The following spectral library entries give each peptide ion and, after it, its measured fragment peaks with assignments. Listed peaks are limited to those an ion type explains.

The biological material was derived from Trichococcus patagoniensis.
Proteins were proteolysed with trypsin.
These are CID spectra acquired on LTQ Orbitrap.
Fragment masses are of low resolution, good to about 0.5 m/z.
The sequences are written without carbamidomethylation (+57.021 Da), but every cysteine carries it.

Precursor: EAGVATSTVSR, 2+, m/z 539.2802
329.19	9	a4
356.92	18	b4
410.09	34	b5-H2O
530.11	31	prec-H2O²⁺
549.29	21	y5
616.17	19	b7
650.22	56	y6
721.41	100	y7
816.40	10	b9
877.46	12	y9
Estimated confidence: 99%

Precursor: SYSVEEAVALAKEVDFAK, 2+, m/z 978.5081
365.20	14	y3
480.20	8	y4
579.30	11	y5
708.34	20	y6
738.21	5	a7
748.08	41	b7-H2O
760.41	19	y14²⁺
836.27	39	y7
837.39	13	y7+i
853.34	28	y16²⁺
865.33	9	b8
907.41	64	y8
908.33	17	y8+i
969.60	14	prec-H2O²⁺
1020.43	53	y9
1021.46	22	y9+i
1091.47	100	y10
1092.54	24	y10+i
1102.41	7	b11-H2O
1190.55	48	y11
1191.57	29	y11+i
1377.51	15	b13
1476.64	26	b14
1477.50	15	b14+i
1519.64	19	y14
1520.54	11	y14+i
1591.50	43	b15
1592.42	31	b15+i
1809.63	6	b17
1810.54	7	b17+i
Estimated confidence: 99%

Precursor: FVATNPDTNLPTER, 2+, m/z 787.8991
317.99	8	b3
502.26	63	y4
515.32	15	b5-H2O
533.03	26	b5
629.14	9	y11²⁺
664.69	37	y12²⁺
745.43	12	b7
778.61	20	prec-H2O²⁺
960.15	5	b9
1024.41	8	y9-H2O
1042.32	100	y9
1073.26	32	b10
1156.71	21	y10
1257.47	12	y11
1328.62	13	y12
Estimated confidence: 99%

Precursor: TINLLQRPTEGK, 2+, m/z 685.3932
204.08	11	y2
315.16	7	y3-H2O
328.89	21	b3
442.41	8	b4
464.72	9	y8²⁺
513.19	6	y5-H2O
521.34	5	y9²⁺
527.20	9	a5
531.24	48	y5
537.32	8	b5-H2O
578.27	100	y10²⁺
635.02	13	y11²⁺
676.68	38	prec-H2O²⁺
815.40	80	y7
839.36	54	b7
840.40	5	b7+i
928.48	75	y8
929.48	5	y8+i
1037.58	23	b9
1041.46	18	y9
1148.39	6	b10-H2O
1155.54	40	y10
1166.59	81	b10
1223.73	18	b11
Estimated confidence: 99%